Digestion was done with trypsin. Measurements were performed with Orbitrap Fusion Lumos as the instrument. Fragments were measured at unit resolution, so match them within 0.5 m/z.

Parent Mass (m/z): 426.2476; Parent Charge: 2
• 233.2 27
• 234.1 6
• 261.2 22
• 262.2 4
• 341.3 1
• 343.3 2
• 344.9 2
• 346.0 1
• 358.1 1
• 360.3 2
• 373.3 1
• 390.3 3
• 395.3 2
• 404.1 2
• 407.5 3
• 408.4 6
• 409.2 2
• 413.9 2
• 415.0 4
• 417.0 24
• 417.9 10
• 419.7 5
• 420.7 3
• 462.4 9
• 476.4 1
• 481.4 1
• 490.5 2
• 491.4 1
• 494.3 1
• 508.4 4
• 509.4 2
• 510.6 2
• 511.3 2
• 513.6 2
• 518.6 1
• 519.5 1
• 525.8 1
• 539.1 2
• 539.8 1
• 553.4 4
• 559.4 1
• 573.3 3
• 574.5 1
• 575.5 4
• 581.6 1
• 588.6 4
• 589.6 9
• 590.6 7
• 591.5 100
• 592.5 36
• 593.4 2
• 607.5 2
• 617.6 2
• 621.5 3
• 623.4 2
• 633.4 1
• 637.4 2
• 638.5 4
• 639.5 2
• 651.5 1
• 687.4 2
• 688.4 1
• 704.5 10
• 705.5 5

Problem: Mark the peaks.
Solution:
462.4,y4
591.5,y5
704.5,y6
261.2,b2
390.3,b3
705.5,b6
573.3,y5-18
233.2,a2
417.0,prec-18^2

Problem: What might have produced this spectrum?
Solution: FLETTIK (confidence 0.99)

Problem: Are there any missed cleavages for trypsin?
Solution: None present.

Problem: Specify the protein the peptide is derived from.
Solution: Uncharacterized protein (SELMODRAFT_438366, D8QXF5), residues 926 to 932; the same sequence is also encoded elsewhere (other genes: 1).

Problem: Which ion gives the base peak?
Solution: The signal at m/z 591.5 is annotated y5: the last 5 residues (ETTIK), charge 1+.

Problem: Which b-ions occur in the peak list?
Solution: b2, b3 and b6.